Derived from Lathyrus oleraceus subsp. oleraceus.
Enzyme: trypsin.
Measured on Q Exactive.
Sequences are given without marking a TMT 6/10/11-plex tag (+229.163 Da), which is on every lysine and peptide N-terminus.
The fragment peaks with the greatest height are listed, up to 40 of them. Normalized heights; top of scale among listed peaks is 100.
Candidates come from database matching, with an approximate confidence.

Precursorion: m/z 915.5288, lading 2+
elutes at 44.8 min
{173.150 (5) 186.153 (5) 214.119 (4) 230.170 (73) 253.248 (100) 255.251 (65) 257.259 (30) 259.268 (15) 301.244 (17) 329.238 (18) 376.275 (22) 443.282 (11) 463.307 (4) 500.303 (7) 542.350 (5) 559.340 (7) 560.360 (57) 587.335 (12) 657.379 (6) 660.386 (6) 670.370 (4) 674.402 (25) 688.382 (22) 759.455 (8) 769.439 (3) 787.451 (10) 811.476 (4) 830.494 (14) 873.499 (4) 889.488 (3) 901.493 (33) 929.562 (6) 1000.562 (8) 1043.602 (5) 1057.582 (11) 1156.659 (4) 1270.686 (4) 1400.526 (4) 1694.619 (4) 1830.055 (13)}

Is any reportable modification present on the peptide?
No modifications to list.

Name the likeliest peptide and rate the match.
VNGSTVNVGVNPSK 0.99

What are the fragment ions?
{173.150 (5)[?] 186.153 (5)[?] 214.119 (4)[internal VN] 230.170 (73)[whole tag] 253.248 (100)[?] 255.251 (65)[?] 257.259 (30)[?] 259.268 (15)[?] 301.244 (17)[a1] 329.238 (18)[b1] 376.275 (22)[y1] 443.282 (11)[b2] 463.307 (4)[y2] 500.303 (7)[b3] 542.350 (5)[y3-18] 559.340 (7)[a4] 560.360 (57)[y3] 587.335 (12)[b4] 657.379 (6)[y4-17] 660.386 (6)[a5] 670.370 (4)[b5-18] 674.402 (25)[y4] 688.382 (22)[b5] 759.455 (8)[a6] 769.439 (3)[b6-18] 787.451 (10)[b6] 811.476 (4)[?] 830.494 (14)[y6] 873.499 (4)[a7] 889.488 (3)[?] 901.493 (33)[b7] 929.562 (6)[y7] 1000.562 (8)[b8] 1043.602 (5)[y8] 1057.582 (11)[b9] 1156.659 (4)[b10] 1270.686 (4)[b11] 1400.526 (4)[?] 1694.619 (4)[?] 1830.055 (13)[prec]}

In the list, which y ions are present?
y1, y2, y3, y4, y6, y7 and y8.

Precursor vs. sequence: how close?
The computed m/z is 915.5279; the error is therefore +1.0 ppm.

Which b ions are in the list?
b1, b2, b3, b4, b5, b6, b7, b8, b9, b10 and b11.